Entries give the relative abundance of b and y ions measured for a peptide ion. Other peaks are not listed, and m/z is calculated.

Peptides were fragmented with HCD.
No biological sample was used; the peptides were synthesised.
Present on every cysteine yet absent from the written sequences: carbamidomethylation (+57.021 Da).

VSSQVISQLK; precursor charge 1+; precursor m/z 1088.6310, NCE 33
187.108 → 90 [b2]
260.197 → 120 [y2]
388.255 → 140 [y3]
402.198 → 729 [b4]
475.287 → 999 [y4]
501.267 → 519 [b5]
588.372 → 450 [y5]
614.351 → 180 [b6]
687.440 → 180 [y6]
701.383 → 120 [b7]
829.441 → 130 [b8]
902.531 → 120 [y8]
942.525 → 70 [b9]

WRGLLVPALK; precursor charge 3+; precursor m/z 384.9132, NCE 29
147.113 → 170 [y1]
214.647 → 340 [y4++]
260.197 → 330 [y2]
331.234 → 190 [y3]
343.188 → 40 [b2]
400.209 → 30 [b3]
428.287 → 849 [y4]
513.293 → 320 [b4]
527.355 → 60 [y5]
626.377 → 999 [b5]
725.446 → 90 [b6]

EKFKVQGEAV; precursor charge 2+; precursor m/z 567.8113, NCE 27
118.086 → 410 [y1]
189.123 → 999 [y2]
258.145 → 80 [b2]
375.187 → 120 [y4]
405.213 → 190 [b3]
473.753 → 160 [b8++]
509.272 → 370 [b9++]
632.377 → 130 [b5]
730.409 → 300 [y7]
760.435 → 260 [b6]
817.457 → 110 [b7]
877.478 → 859 [y8]
946.499 → 480 [b8]
1017.536 → 290 [b9]

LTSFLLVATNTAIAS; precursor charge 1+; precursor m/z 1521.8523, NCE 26
449.239 → 250 [b4]
562.324 → 480 [b5]
675.408 → 539 [b6]
774.476 → 999 [b7]
845.513 → 869 [b8]
847.452 → 220 [y9]
946.561 → 420 [b9]
1060.604 → 300 [b10]
1161.651 → 729 [b11]
1232.688 → 430 [b12]
1345.773 → 470 [b13]
1416.810 → 220 [b14]

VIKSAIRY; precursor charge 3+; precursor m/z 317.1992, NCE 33
182.081 → 30 [y1]
338.182 → 90 [y2]
369.219 → 60 [y6++]
451.266 → 80 [y3]
522.303 → 150 [y4]
609.336 → 999 [y5]
737.430 → 190 [y6]

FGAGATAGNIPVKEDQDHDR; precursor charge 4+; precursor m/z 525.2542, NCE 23
175.119 → 30 [y1]
205.097 → 460 [b2]
276.134 → 160 [b3]
333.156 → 50 [b4]
335.649 → 20 [y5++]
404.193 → 110 [b5]
413.530 → 140 [y10+++]
427.205 → 40 [y3]
451.225 → 30 [y11+++]
489.239 → 20 [y12+++]
505.241 → 30 [b6]
508.246 → 160 [y13+++]
521.731 → 50 [y8++]
531.925 → 240 [y14+++]
542.232 → 10 [y4]
565.608 → 659 [y15+++]
571.265 → 20 [y9++]
576.278 → 30 [b7]
589.287 → 220 [y16+++]
608.294 → 539 [y17+++]
619.792 → 999 [y10++]
631.973 → 360 [y18+++]
633.299 → 20 [b8]
650.980 → 310 [y19+++]
670.290 → 20 [y5]
676.334 → 90 [y11++]
733.355 → 60 [y12++]
747.342 → 130 [b9]
761.866 → 420 [y13++]
785.317 → 20 [y6]
797.384 → 310 [y14++]
847.908 → 250 [y15++]
860.426 → 20 [b10]
883.427 → 20 [y16++]
911.938 → 60 [y17++]

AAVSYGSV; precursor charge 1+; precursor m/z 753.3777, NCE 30
118.086 → 40 [y1]
143.081 → 110 [b2]
205.118 → 270 [y2]
242.150 → 350 [b3]
262.140 → 440 [y3]
329.182 → 569 [b4]
425.203 → 939 [y4]
492.245 → 410 [b5]
512.235 → 999 [y5]
549.267 → 470 [b6]
611.304 → 400 [y6]
636.299 → 400 [b7]

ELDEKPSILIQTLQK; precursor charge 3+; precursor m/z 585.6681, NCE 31
147.113 → 562 [y1]
243.134 → 531 [b2]
275.171 → 219 [y2]
365.727 → 94 [y6++]
388.255 → 156 [y3]
489.303 → 437 [y4]
570.853 → 62 [y10++]
615.298 → 31 [b5]
617.362 → 999 [y5]
634.900 → 125 [y11++]
730.446 → 937 [y6]
756.935 → 219 [y13++]
799.383 → 62 [b7]
843.530 → 375 [y7]
912.467 → 187 [b8]
1025.551 → 94 [b9]
1140.699 → 219 [y10]

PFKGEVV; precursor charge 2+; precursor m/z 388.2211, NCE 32
118.086 → 999 [y1]
217.155 → 340 [y2]
245.128 → 390 [b2]
280.147 → 190 [b5++]
329.682 → 330 [b6++]
373.223 → 360 [b3]
430.245 → 190 [b4]
531.314 → 539 [y5]
559.287 → 619 [b5]
658.356 → 390 [b6]
678.382 → 729 [y6]

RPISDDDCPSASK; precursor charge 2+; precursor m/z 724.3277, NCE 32
147.113 → 310 [y1]
234.145 → 749 [y2]
254.161 → 170 [b2]
305.182 → 340 [y3]
325.152 → 50 [y6++]
367.245 → 50 [b3]
392.214 → 50 [y4]
400.183 → 80 [b7++]
454.277 → 30 [b4]
480.198 → 170 [b8++]
489.267 → 400 [y5]
569.304 → 250 [b5]
572.240 → 110 [b10++]
649.297 → 509 [y6]
651.275 → 50 [b12++]
684.331 → 300 [b6]
764.324 → 140 [y7]
799.358 → 999 [b7]
879.351 → 120 [y8]
959.389 → 869 [b8]
1056.442 → 40 [b9]
1081.410 → 50 [y10]
1143.474 → 180 [b10]
1194.494 → 40 [y11]
1214.511 → 470 [b11]
1291.547 → 130 [y12]
1301.543 → 230 [b12]

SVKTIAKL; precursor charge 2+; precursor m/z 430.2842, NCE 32
132.102 → 390 [y1]
187.108 → 390 [b2]
260.197 → 559 [y2]
315.203 → 90 [b3]
331.234 → 490 [y3]
337.234 → 440 [y6++]
386.768 → 60 [y7++]
416.250 → 310 [b4]
444.318 → 170 [y4]
529.334 → 180 [b5]
545.366 → 639 [y5]
600.372 → 370 [b6]
673.461 → 999 [y6]
728.466 → 60 [b7]

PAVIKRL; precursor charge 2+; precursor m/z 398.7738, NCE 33
132.102 → 30 [y1]
169.097 → 589 [b2]
265.195 → 30 [y4++]
268.166 → 140 [b3]
288.203 → 60 [y2]
314.729 → 60 [y5++]
350.247 → 120 [y6++]
416.298 → 360 [y3]
529.382 → 579 [y4]
628.450 → 839 [y5]
699.488 → 999 [y6]

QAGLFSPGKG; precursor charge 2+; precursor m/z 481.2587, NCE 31
200.103 → 100 [b2]
204.134 → 160 [y2]
257.124 → 40 [b3]
261.156 → 140 [y3]
296.658 → 10 [y6++]
358.208 → 999 [y4]
370.208 → 140 [b4]
445.241 → 509 [y5]
517.277 → 20 [b5]
592.309 → 310 [y6]
701.362 → 20 [b7]
705.393 → 30 [y7]
762.414 → 230 [y8]
833.452 → 60 [y9]

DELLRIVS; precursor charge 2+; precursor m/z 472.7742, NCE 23
106.050 → 170 [y1]
205.118 → 110 [y2]
245.077 → 829 [b2]
314.177 → 40 [b5++]
350.739 → 80 [y6++]
358.161 → 200 [b3]
370.719 → 190 [b6++]
420.253 → 80 [b7++]
474.303 → 300 [y4]
587.388 → 659 [y5]
627.346 → 300 [b5]
700.472 → 999 [y6]
740.430 → 709 [b6]
839.499 → 320 [b7]